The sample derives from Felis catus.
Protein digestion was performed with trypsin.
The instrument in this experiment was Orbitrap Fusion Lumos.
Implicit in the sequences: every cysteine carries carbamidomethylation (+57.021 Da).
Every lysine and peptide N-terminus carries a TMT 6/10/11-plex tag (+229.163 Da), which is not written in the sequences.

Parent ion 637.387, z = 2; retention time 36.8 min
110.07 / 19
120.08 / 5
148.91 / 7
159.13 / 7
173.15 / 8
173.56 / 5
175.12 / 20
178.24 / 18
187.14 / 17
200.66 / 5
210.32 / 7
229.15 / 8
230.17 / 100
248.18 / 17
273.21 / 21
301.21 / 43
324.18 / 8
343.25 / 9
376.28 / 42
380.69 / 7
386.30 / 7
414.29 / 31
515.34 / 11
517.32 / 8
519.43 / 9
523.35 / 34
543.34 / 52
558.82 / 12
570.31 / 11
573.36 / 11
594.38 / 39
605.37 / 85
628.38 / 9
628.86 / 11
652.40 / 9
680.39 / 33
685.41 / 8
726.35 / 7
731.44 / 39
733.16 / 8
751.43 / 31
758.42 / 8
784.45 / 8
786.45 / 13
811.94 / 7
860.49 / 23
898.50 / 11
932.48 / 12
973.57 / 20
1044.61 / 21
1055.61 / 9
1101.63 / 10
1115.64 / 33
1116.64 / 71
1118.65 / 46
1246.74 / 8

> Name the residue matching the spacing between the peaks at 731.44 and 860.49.
Gap 129.05: glutamate (E), residue mass 129.04.

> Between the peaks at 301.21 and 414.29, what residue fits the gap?
The spacing of 113.08 matches leucine or isoleucine (L/I), whose residue mass is 113.08.

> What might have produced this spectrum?
ALEHAFK (99%)

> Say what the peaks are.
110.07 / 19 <imm. H>
120.08 / 5 <imm. F>
148.91 / 7 <?>
159.13 / 7 <?>
173.15 / 8 <?>
173.56 / 5 <?>
175.12 / 20 <?>
178.24 / 18 <?>
187.14 / 17 <?>
200.66 / 5 <?>
210.32 / 7 <?>
229.15 / 8 <?>
230.17 / 100 <cleaved tag>
248.18 / 17 <?>
273.21 / 21 <a1>
301.21 / 43 <b1>
324.18 / 8 <?>
343.25 / 9 <?>
376.28 / 42 <y1>
380.69 / 7 <?>
386.30 / 7 <a2>
414.29 / 31 <b2>
515.34 / 11 <a3>
517.32 / 8 <?>
519.43 / 9 <?>
523.35 / 34 <y2>
543.34 / 52 <b3>
558.82 / 12 <?>
570.31 / 11 <?>
573.36 / 11 <?>
594.38 / 39 <y3>
605.37 / 85 <?>
628.38 / 9 <precursor-H2O^2>
628.86 / 11 <?>
652.40 / 9 <a4>
680.39 / 33 <b4>
685.41 / 8 <?>
726.35 / 7 <?>
731.44 / 39 <y4>
733.16 / 8 <?>
751.43 / 31 <b5>
758.42 / 8 <?>
784.45 / 8 <?>
786.45 / 13 <?>
811.94 / 7 <?>
860.49 / 23 <y5>
898.50 / 11 <b6>
932.48 / 12 <?>
973.57 / 20 <y6>
1044.61 / 21 <?>
1055.61 / 9 <?>
1101.63 / 10 <?>
1115.64 / 33 <?>
1116.64 / 71 <?>
1118.65 / 46 <?>
1246.74 / 8 <?>
Probable second peptide in the scan: LSSPATLNSR [z=2] - y1 175.12, b3 517.32, b5 685.41, y7 758.42, b6 786.45, y9 932.48